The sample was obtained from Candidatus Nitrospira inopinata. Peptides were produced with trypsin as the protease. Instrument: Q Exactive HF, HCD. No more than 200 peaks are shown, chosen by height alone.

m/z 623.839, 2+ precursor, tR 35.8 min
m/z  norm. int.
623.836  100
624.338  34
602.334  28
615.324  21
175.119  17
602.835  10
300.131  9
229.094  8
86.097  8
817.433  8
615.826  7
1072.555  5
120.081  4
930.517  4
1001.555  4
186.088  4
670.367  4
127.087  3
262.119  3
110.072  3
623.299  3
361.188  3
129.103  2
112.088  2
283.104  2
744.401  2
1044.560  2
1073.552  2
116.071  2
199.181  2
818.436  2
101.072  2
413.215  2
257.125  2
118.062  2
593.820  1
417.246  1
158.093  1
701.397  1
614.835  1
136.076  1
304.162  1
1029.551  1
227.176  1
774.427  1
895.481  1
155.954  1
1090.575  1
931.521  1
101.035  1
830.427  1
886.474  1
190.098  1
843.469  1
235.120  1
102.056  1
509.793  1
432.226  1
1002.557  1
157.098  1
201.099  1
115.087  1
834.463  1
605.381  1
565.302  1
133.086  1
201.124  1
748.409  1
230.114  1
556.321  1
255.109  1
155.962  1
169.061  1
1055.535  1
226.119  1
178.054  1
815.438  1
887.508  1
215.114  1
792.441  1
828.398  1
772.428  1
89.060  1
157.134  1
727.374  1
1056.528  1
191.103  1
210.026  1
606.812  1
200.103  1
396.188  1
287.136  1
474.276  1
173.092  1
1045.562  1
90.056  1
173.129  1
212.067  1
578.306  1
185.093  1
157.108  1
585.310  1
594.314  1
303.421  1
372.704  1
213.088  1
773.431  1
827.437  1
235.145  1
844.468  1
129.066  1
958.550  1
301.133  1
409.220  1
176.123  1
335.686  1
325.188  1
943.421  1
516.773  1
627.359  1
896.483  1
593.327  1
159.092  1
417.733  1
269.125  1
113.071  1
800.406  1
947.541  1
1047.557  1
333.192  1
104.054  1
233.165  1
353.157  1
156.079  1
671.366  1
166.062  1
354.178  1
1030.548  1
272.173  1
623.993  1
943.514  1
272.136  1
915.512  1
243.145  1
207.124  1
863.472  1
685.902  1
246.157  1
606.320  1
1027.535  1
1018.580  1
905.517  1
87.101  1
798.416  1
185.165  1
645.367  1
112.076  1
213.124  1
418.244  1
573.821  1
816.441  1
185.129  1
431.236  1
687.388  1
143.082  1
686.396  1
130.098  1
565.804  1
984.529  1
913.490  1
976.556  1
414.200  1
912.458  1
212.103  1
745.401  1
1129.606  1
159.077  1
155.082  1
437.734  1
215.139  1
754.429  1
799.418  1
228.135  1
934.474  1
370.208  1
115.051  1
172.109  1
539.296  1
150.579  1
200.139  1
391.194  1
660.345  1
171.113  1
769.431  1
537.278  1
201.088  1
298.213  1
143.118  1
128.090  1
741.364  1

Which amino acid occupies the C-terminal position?
Arginine (R)

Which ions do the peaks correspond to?
175.119	y1
304.162	y2
417.246	y3
687.388	y5
834.463	y6
417.733	y6(2+)
947.541	y7
474.276	y7(2+)
1018.580	y8
509.793	y8(2+)
573.821	y9(2+)
101.035	b1
229.094	b2
300.131	b3
413.215	b4
830.427	b7
943.514	b8
1072.555	b9
157.108	y1-H2O
158.093	y1-NH3
287.136	y2-NH3
556.321	y4-NH3
670.367	y5-NH3
335.686	y5-NH3(2+)
817.433	y6-NH3
409.220	y6-NH3(2+)
930.517	y7-NH3
1001.555	y8-NH3
1129.606	y9-NH3
212.067	b2-NH3
283.104	b3-NH3
396.188	b4-NH3
1055.535	b9-NH3
201.099	a2
272.136	a3
915.512	a8
1044.560	a9
614.835	prec-H2O(2+)
615.324	prec-NH3(2+)
623.836	prec(2+)
157.134	AL-CO internal
172.109	QA-CO internal
185.129	AL internal
200.103	QA internal
262.119	FN internal
86.097	immonium L/I
101.072	immonium Q
102.056	immonium E
112.088	immonium R-NH3
120.081	immonium F
87.101	immonium L/I+i
176.123	y1+i
301.133	b3+i
615.826	prec-NH3(2+)+i
624.338	prec(2+)+i
671.366	y5-NH3+i
818.436	y6-NH3+i
931.521	y7-NH3+i
1002.557	y8-NH3+i
1045.562	a9+i
1073.552	b9+i

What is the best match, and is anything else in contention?
[Carbamyl]-GQALFNRIER
Confidence: fairly confident, 85%
Could also be: other, doubtful, 15%